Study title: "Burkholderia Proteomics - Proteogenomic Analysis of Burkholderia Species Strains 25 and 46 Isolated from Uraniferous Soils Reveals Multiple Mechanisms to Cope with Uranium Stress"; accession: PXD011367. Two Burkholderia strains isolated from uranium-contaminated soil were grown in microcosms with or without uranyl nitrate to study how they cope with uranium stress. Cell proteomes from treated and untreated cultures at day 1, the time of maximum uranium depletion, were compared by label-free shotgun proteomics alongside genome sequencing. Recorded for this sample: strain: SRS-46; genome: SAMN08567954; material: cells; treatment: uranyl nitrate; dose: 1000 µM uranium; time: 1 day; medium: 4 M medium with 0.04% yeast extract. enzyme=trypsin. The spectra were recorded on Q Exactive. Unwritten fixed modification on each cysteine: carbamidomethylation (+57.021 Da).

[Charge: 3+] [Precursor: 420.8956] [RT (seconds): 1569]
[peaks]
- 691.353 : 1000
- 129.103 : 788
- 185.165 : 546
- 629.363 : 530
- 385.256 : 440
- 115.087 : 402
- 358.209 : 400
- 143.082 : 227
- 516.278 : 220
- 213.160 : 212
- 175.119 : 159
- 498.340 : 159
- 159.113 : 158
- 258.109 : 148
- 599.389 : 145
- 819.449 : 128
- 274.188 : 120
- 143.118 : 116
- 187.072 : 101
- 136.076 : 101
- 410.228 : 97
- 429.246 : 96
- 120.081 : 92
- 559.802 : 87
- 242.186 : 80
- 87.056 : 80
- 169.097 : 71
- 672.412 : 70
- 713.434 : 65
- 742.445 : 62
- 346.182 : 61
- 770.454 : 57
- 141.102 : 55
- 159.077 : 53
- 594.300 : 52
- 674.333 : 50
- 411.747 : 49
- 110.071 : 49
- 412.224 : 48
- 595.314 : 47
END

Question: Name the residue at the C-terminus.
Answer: That is arginine (R).

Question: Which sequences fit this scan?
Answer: AADALKPANSFR, 99%

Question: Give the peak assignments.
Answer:
87.056,N immonium
115.087,a2
120.081,F immonium
143.082,b2
175.119,y1
258.109,b3
346.182,y6(2+)
410.228,y7(2+)
559.802,y10(2+)
594.300,y5
674.333,y6-NH3
691.353,y6
819.449,y7
Probably co-isolated: AGNTLPIR, charge 2, m/z 421.25; its peaks: y3 385.256, y4 498.340, y5 599.389, y6 713.434, y7 770.454